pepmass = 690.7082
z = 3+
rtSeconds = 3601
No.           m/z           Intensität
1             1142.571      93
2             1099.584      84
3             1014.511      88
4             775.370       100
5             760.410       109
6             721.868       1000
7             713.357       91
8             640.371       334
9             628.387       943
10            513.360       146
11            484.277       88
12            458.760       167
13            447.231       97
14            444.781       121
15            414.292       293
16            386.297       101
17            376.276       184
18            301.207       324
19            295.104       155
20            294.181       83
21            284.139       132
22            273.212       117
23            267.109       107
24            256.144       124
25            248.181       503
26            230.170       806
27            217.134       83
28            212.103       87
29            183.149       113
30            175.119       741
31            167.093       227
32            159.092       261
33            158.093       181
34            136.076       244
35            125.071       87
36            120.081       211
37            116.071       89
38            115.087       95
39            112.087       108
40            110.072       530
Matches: {"[+229.1629]-AIVDPWQDRWQTVAR": 0.99}
Modifications: a TMT 6/10/11-plex tag on the N-terminus
Precursor error: +0.9 ppm
Explained intensity: 62%
Bonds covered: 7 of 14
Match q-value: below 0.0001
Observed mass: 2069.103 Da
Order taken from the database: P5-D8, W10-A14
Annotation: 175.119 -> y(1), 760.410 -> y(6), 458.760 -> y(7)++, 721.868 -> y(11)++, 301.207 -> b(1), 414.292 -> b(2), 513.360 -> b(3), 628.387 -> b(4), 158.093 -> y(1)-NH3, 1014.511 -> y(8)-NH3, 1142.571 -> y(9)-NH3, 713.357 -> y(11)-NH3++, 273.212 -> a(1), 386.297 -> a(2), 256.144 -> internal PW-CO, 284.139 -> internal PW, 112.087 -> imm(R-NH3), 159.092 -> imm(W), 230.170 -> whole tag

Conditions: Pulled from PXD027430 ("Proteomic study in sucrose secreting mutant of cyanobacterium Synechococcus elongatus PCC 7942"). Sample species: Synechococcus elongatus PCC 7942 = FACHB-805. Sample details: strain: PCC 7942. Protease for the digest: trypsin. Mass spectrometer used: Q Exactive HF.